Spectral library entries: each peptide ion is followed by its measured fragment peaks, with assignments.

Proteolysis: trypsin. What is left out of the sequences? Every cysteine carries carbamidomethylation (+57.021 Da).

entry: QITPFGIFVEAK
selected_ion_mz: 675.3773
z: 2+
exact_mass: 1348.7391
mz: [214.155, 1007.555, 196.144, 197.129, 136.076, 763.434, 193.097, 217.134, 218.151, 593.329, 242.150, 325.187, 224.139, 120.081, 326.169, 129.066, 1108.604, 129.102, 147.113, 908.432, 910.507, 343.198, 302.150, 387.238, 415.235, 329.181, 446.262, 347.193, 225.123, 169.133, 562.303, 281.161, 245.128, 130.086, 101.071, 1135.558, 228.135, 200.139, 661.371, 171.113]
height: [100, 65, 62, 53, 52, 47, 40, 39, 39, 38, 36, 33, 32, 30, 29, 27, 27, 25, 25, 25, 22, 21, 21, 21, 16, 16, 16, 16, 16, 15, 15, 14, 14, 13, 13, 13, 12, 11, 11, 10]
ann: ["a2", "y9", null, null, null, "y7", null, "internal PF-CO", "y2", "y5", "b2", "b3-H2O", "b2-H2O", "immonium F", "b3-NH3", null, "y10", "y1-H2O", "y1", null, "y8", "b3", "internal PFG", null, "internal PFGI", "y3-H2O", "y4", "y3", "b2-NH3", null, "internal PFGIF", null, "internal PF", "y1-NH3", "a1", null, null, "y2-H2O", "internal PFGIFV", "internal GI"]
Confidence: almost certain, 99%